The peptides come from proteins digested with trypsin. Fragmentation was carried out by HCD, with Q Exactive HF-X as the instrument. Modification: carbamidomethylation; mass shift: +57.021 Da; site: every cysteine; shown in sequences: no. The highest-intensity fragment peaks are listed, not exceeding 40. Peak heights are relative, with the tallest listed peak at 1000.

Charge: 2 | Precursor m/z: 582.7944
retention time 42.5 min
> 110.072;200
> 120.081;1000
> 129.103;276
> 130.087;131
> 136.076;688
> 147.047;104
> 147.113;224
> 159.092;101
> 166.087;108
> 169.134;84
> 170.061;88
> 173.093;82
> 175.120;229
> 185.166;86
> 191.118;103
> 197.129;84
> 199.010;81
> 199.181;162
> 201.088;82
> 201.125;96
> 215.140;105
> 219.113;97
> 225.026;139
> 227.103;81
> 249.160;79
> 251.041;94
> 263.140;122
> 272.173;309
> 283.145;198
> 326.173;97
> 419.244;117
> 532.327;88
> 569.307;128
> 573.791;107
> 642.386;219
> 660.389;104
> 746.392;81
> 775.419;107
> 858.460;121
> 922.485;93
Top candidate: QNFDQIRPF, probability 98%
Mods: none | Formula: C53H77N15O15 | Calculated monoisotopic mass: 1163.5724 Da | Intensity explained: 28% | Bonds covered: 7 of 8 | Peptide ends: one end was not made by the enzyme
Ions assigned:
m/z 166.087: y1
m/z 263.140: y2
m/z 419.244: y3
m/z 532.327: y4
m/z 660.389: y5
m/z 775.419: y6
m/z 922.485: y7
m/z 573.791: precursor-H2O++
m/z 120.081: immonium F